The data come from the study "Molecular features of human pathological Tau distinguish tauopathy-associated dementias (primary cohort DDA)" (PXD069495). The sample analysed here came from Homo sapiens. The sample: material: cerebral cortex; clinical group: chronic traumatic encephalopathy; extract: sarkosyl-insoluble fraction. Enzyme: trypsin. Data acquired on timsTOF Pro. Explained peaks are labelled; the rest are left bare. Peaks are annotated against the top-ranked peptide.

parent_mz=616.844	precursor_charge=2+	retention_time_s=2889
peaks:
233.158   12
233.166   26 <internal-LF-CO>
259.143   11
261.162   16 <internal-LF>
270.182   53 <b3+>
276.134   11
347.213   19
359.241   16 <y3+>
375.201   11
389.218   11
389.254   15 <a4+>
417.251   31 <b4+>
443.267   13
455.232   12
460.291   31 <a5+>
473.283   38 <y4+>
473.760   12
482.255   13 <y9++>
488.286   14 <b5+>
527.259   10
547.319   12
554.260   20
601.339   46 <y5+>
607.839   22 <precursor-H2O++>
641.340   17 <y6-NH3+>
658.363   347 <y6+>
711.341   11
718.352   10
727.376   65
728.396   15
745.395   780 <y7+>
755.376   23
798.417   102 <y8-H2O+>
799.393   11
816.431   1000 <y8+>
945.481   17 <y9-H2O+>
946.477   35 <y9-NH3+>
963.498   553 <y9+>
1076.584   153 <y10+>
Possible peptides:
1) GVLFASGQNLAR (99%)
Share of listed intensity explained: 92%; Cleavages seen: 8 of 11; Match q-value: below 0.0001; Taxon: Homo sapiens; Residues the ladder does not order: G1-V2, L10-R12